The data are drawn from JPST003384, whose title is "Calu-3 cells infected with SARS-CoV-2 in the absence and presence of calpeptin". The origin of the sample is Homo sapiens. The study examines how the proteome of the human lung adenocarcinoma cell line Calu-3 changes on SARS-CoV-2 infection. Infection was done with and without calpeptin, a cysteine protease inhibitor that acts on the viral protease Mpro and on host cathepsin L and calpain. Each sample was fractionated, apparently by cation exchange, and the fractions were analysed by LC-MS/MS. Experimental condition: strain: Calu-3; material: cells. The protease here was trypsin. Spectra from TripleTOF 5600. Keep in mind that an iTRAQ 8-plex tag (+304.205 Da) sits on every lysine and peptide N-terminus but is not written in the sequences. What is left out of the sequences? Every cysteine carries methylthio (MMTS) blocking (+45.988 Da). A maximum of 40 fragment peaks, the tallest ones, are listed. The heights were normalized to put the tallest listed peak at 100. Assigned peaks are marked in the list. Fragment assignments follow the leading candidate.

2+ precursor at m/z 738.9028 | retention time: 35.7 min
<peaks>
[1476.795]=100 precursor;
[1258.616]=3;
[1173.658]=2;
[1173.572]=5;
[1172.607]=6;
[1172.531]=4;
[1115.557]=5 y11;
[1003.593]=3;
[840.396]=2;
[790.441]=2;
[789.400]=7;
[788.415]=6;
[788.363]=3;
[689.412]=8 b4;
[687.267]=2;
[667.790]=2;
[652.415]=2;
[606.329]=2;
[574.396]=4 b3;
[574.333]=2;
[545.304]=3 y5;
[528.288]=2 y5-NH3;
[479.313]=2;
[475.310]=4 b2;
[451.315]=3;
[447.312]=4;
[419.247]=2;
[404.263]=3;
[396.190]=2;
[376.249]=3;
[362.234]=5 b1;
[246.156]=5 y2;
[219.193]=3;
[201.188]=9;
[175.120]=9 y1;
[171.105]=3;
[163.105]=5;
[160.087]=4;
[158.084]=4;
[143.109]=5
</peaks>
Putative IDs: {"GLVDGGEAVEAR": 0.99}
Modifications: only the fixed ones
Molecular formula: C55[13C]7H105N18[15N]O22
Calculated mass: 1475.7887 Da
Intensity explained: 59%
Bonds covered: 7 of 11
Organism: Homo sapiens
Order not fixed by the main ion series: G5-E7, A8-E10